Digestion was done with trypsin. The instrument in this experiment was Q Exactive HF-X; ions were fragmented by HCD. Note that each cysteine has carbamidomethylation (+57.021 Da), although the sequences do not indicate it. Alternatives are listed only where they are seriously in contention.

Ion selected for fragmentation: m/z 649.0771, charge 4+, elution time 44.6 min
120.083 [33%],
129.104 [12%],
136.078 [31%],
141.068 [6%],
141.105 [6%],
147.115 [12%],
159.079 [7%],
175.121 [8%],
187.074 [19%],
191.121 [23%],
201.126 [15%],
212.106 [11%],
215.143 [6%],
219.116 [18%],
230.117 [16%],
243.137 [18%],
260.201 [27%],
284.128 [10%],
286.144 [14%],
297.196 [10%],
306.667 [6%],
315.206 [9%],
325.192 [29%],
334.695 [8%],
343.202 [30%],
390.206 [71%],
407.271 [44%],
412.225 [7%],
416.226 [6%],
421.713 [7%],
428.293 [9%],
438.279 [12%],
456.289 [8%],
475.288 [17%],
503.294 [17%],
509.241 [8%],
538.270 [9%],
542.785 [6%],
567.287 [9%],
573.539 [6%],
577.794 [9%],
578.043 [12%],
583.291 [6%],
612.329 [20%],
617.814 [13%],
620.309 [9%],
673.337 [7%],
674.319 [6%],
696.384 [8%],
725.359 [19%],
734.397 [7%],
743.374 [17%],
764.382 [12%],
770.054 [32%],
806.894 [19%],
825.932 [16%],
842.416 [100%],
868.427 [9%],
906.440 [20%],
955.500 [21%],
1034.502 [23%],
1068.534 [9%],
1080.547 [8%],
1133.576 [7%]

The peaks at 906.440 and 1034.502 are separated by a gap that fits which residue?
The distance between the peaks is 128.062, which fits the residue mass of glutamine (Q), 128.059.

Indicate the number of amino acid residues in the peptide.
23 residues.

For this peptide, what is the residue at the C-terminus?
R = arginine.

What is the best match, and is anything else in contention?
ADVPADKNGIYSQTVQYMHSNVR (confidence 99%)

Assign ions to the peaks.
175.121 = y1 +R, 612.329 = y5, 306.667 = y5^2+, 743.374 = y6 +M, 906.440 = y7 +Y, 1034.502 = y8 +Q, 1133.576 = y9 +V, 567.287 = y9^2+, 617.814 = y10^2+ +T, 725.359 = y12^2+ +SQ, 806.894 = y13^2+ +Y, 770.054 = y20^3+, 577.794 = y20^4+, 187.074 = b2 +AD, 286.144 = b3 +V, 868.427 = b9, 509.241 = y8-NH3^2+, 159.079 = a2, 284.128 = int(PAD), 412.225 = int(PADK), 583.291 = int(PADKNG), 136.078 = Imm-Y, 578.043 = y20^4+ 13C